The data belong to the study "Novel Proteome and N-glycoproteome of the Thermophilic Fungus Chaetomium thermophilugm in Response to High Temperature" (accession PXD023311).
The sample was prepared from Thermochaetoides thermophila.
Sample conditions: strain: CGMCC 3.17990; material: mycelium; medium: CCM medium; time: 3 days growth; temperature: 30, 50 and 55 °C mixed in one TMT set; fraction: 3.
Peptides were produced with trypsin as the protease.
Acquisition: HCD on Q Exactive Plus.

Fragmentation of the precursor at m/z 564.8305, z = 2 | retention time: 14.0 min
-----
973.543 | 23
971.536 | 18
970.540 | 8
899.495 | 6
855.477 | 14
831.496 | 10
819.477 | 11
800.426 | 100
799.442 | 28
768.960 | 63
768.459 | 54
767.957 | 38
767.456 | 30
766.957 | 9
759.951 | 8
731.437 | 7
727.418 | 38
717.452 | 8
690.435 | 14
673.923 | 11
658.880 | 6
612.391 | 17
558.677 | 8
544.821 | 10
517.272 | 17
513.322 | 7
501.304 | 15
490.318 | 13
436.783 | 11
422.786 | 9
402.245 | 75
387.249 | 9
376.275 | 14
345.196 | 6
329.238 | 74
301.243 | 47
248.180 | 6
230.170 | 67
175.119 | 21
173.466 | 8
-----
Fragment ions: y1 175.119, y3 402.245, y4 517.272, y7 800.426, b1 329.238, b3 513.322, b4 612.391, b5 727.418, b6 855.477, a1 301.243, whole tag 230.170
Peptide matches:
1. (tmt)-VPSVN(deam)QVR - firm
Calculated mass: 1127.6502 Da | Matched intensity: 51% | Precursor neutral mass: 1127.646 Da | Residues the ladder does not order: P2-S3